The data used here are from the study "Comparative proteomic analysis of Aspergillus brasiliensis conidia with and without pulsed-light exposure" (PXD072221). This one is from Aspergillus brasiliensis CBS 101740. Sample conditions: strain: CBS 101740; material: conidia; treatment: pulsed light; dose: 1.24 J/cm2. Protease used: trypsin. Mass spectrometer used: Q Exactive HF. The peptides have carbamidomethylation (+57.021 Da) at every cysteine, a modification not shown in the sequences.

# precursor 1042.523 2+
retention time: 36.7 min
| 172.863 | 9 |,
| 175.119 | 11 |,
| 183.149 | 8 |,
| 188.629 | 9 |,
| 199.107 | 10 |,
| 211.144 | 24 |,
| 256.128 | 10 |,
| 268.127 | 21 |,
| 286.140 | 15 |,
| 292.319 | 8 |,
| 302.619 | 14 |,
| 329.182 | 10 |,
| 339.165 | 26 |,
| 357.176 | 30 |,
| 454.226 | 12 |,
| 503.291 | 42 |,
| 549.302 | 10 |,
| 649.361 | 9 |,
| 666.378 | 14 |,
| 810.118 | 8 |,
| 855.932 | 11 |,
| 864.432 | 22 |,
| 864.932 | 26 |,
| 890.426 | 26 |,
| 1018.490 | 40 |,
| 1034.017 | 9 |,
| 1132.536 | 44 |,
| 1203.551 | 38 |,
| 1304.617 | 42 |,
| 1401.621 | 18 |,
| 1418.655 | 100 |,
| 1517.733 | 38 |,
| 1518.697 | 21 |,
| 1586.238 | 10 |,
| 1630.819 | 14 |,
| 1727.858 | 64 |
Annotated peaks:
| m/z | ion |
|---|---|
| 1418.655 | y14 |
| 1727.858 | y17 |
| 1132.536 | y11 |
| 1304.617 | y13 |
| 503.291 | y4 |
| 1018.490 | y10 |
| 1517.733 | y15 |
| 1203.551 | y12 |
| 357.176 | b4 |
| 890.426 | y8 |
| 864.932 | y17²⁺+i |
| 339.165 | b4-H2O |
| 211.144 | internal PL |
| 864.432 | y17²⁺ |
| 268.127 | b3-H2O |
| 1401.621 | y14-NH3 |
| 286.140 | b3 |
| 1630.819 | y16 |
| 666.378 | b7 |
| 454.226 | b5 |
| 175.119 | y1 |
| 855.932 | y17-NH3²⁺ |
| 329.182 | a4 |
| 256.128 | internal SAP |
| 549.302 | b6-H2O |
| 199.107 | b2 |
| 1034.017 | p-NH3²⁺ |
| 183.149 | internal PL-CO |
Assignment: PTSAPLVNTANGASANDNITR (secure)
Modified residues: none; Molecular formula: C85H142N28O33; Calculated monoisotopic mass: 2083.0294 Da; Source protein: ATP citrate synthase (ASPBRDRAFT_113236, A0A1L9V0Q9); Taxon: Aspergillus brasiliensis; Precursor neutral mass: 2083.031 Da; Order taken from the database: P1-T2, G12-A13, S14-D17, N18-T20